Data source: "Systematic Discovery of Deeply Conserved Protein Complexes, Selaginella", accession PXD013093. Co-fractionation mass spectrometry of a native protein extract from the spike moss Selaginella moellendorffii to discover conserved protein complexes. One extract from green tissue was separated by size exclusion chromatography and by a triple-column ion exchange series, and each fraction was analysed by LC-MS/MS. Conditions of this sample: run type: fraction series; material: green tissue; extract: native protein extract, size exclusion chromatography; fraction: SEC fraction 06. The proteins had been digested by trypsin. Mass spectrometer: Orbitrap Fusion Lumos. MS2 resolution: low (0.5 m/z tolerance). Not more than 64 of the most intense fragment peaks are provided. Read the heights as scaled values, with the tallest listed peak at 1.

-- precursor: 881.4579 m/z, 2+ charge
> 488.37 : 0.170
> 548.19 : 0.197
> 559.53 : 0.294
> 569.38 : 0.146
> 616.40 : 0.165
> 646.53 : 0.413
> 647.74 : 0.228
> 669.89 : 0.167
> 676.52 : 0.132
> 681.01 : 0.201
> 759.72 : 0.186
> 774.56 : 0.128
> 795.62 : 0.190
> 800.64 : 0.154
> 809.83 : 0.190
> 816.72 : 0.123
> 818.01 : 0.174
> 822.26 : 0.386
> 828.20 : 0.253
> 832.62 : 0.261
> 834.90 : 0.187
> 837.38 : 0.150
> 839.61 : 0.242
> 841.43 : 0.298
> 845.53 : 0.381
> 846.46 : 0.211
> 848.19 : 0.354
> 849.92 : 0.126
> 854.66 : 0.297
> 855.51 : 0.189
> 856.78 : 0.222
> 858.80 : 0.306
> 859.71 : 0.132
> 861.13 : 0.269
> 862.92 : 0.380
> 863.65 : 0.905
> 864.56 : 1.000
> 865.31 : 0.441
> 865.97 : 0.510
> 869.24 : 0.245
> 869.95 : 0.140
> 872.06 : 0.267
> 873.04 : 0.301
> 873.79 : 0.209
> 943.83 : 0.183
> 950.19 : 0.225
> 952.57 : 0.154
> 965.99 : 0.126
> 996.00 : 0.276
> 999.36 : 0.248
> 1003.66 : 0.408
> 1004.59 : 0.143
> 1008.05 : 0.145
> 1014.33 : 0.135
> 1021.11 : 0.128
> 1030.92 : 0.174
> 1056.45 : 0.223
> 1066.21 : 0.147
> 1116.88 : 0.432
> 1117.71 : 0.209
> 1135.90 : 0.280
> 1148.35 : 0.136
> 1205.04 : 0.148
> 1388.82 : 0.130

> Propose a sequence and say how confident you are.
(pyro)-QEQAEYSALLSALSLR
Reliability: near certain
Other contenders: n/a

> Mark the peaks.
488.37 y4, 559.53 y5, 569.38 b5, 646.53 y6, 759.72 y7, 943.83 y9, 1003.66 b9, 1004.59 b9 isotope, 1030.92 y10, 1116.88 b10, 1117.71 b10 isotope

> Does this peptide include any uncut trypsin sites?
None present.

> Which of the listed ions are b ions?
b5, b9 and b10.